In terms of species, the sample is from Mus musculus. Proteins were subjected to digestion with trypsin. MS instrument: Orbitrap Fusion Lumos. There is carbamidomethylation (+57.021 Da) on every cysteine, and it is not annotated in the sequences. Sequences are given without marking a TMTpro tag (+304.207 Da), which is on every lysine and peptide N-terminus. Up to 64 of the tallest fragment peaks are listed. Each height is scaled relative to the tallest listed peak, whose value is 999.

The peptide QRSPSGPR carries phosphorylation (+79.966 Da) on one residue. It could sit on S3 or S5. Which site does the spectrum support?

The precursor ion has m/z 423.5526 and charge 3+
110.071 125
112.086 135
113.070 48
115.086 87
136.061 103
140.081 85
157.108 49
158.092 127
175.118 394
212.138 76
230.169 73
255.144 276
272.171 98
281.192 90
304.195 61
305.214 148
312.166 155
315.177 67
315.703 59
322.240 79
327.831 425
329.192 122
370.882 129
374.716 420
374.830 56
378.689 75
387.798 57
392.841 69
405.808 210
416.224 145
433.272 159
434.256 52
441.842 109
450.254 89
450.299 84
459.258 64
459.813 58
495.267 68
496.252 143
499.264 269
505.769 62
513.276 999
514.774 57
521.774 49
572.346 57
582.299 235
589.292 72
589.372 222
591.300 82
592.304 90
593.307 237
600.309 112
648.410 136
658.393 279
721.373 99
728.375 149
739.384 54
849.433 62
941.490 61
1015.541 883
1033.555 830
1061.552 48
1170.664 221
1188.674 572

The assignment to S3 agrees with b3(2+) at 378.689, y4 at 416.224 and y5 at 513.276, while the assignment to S5 does not. The modification is assigned to S3: QRS[Phospho]PSGPR.

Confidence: 0.99
Peak labels: 112.086 (imm R-NH3) | 157.108 (y1-H2O) | 158.092 (y1-NH3) | 175.118 (y1) | 255.144 (y2-NH3) | 272.171 (y2) | 305.214 (intact tag) | 312.166 (y3-NH3) | 329.192 (y3) | 378.689 (b3(2+)) | 416.224 (y4) | 433.272 (b1) | 450.254 (b6-H3PO4(2+)) | 495.267 (y5-H2O) | 496.252 (y5-NH3) | 513.276 (y5) | 572.346 (b2-NH3) | 582.299 (y6-H3PO4) | 589.372 (b2) | 658.393 (b3-H3PO4) | 728.375 (a3)